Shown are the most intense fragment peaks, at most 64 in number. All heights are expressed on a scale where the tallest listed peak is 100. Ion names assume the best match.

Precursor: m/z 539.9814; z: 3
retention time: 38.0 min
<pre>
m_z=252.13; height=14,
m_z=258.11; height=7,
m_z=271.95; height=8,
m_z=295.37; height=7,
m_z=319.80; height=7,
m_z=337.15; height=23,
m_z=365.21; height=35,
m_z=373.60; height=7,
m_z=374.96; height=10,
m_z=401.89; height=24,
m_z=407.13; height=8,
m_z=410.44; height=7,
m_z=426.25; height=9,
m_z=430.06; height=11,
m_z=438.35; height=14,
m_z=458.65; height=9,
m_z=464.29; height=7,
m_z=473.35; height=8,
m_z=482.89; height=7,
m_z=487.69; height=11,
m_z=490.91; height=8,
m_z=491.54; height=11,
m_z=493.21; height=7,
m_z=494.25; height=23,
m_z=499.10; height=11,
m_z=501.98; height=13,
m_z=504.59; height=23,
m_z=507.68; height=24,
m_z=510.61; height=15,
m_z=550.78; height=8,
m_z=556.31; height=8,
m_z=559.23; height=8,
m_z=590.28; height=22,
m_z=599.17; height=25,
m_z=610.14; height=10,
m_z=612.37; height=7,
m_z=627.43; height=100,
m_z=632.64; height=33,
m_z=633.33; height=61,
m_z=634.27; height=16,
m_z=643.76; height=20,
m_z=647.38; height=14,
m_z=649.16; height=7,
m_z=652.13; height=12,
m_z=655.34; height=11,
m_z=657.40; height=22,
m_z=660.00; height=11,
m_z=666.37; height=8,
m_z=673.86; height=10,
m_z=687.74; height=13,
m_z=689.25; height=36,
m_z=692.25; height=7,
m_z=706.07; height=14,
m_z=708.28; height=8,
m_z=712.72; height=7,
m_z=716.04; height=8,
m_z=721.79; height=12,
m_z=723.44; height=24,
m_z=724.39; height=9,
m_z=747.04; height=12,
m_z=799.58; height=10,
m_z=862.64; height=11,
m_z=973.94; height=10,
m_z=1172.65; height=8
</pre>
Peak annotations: 627.43 -> y12++; 689.25 -> b7+; 365.21 -> b3+; 632.64 -> b6+; 401.89 -> b8++; 494.25 -> y9++; 337.15 -> a3+; 252.13 -> b2+; 673.86 -> b13++; 550.78 -> y10++; 1172.65 -> b12-H2O+; 712.72 -> y14++
Candidates:
1. [+57.0215]-HGLPGIGLSTSLRPR - low
2. H[+57.0215]GLPGIGLSTSLRPR - very low
Too few site-determining ions to place the modification firmly.
Measured neutral mass: 1616.922 Da

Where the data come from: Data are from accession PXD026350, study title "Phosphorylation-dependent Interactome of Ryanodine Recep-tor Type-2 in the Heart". The sample material stems from Mus musculus. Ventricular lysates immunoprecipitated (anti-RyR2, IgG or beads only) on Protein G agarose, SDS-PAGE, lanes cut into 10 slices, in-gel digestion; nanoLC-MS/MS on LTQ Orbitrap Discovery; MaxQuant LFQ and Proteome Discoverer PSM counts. Sample conditions: material: heart ventricle lysate. Proteins were subjected to digestion with trypsin. How were the spectra acquired? On LTQ Orbitrap Discovery, using CID. Fragment tolerance: 0.5 m/z.